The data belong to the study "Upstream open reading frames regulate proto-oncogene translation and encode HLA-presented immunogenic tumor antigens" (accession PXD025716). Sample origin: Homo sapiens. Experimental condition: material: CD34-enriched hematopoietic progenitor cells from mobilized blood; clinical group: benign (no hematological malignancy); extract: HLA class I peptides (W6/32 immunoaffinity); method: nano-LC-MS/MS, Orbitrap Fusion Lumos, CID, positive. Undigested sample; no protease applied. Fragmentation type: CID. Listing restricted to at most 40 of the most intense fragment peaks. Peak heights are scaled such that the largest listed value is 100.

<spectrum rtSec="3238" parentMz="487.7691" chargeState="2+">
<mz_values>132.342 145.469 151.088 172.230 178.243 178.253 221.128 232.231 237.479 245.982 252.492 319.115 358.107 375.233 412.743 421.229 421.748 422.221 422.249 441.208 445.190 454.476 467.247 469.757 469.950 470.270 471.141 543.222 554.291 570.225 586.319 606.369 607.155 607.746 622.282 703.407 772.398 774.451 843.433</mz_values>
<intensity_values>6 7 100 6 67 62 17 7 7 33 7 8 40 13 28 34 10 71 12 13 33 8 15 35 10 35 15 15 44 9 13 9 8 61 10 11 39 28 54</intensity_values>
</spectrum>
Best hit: AEAKSVWAL [0.99]
Molecular formula: C45H71N11O13
Mass error: +0.4 ppm
Share of listed intensity explained: 22%
Bond coverage: 5 of 8
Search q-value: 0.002
Precursor neutral mass: 973.524 Da
What each peak is:
| m/z | ion |
|---|---|
| 422.221 | b8++ |
| 586.319 | b6 |
| 703.407 | y6 |
| 772.398 | b7 |
| 774.451 | y7 |
| 843.433 | b8 |